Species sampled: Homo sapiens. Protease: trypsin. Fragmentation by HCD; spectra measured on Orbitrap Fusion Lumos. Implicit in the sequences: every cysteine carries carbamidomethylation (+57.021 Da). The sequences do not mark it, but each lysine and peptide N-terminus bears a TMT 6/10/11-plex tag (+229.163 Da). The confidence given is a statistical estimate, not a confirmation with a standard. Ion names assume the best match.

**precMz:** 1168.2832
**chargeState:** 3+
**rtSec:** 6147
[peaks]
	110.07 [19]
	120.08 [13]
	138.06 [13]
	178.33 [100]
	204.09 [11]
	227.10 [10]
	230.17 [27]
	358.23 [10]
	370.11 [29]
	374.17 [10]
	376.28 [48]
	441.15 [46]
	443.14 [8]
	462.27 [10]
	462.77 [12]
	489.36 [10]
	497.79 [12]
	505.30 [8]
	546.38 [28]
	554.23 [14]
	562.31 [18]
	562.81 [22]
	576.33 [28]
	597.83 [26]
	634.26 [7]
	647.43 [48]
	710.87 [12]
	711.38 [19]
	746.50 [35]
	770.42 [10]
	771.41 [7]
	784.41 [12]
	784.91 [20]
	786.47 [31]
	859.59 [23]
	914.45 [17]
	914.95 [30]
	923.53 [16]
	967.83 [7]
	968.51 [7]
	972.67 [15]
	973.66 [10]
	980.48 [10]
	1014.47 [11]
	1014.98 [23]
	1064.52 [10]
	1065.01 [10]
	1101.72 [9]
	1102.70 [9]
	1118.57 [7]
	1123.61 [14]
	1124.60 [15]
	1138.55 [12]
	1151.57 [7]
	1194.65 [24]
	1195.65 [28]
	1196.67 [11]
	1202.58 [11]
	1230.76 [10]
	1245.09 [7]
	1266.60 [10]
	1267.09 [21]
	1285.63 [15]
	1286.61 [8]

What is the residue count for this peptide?
A total of 27 residues.

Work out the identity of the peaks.
y1 (376.28); y2 (489.36); y3 (546.38); y4 (647.43); y5 (746.50); y6 (859.59); y7 (972.67); y8 (1101.72); y15 2+ (968.51); b1 (358.23); b2 (505.30); b3 (576.33); b5 (786.47); b6 (923.53); b6 2+ (462.27); b7 2+ (497.79); b8 (1123.61); b8 2+ (562.31); b9 (1194.65); b9 2+ (597.83); b11 2+ (710.87); b12 2+ (784.41); b14 2+ (914.45); b16-H2O 2+ (1014.47); b16-NH3 2+ (1014.98); b17-NH3 2+ (1064.52); internal PE (227.10); internal PEF (374.17); internal PEFME (634.26); immonium H (110.07); immonium F (120.08); cleaved tag (230.17); b6 2+ M+1 (462.77); b8 2+ M+1 (562.81); b12 2+ M+1 (784.91); b14 2+ M+1 (914.95); b8 M+1 (1124.60); b9 M+1 (1195.65)

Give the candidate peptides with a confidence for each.
QFAPIHAEAPEFMEMSVEQEILVTGIK
Chance of being right: 99%

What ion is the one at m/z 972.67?
m/z 972.67, ion y7, the last 7 residues (ILVTGIK), charge 1+.

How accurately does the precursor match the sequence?
The m/z should be 1168.2837 in theory, so the error is -0.4 ppm.

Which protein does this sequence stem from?
ATP synthase F(1) complex subunit beta, mitochondrial (ATP5F1B, P06576), residues 162 to 188.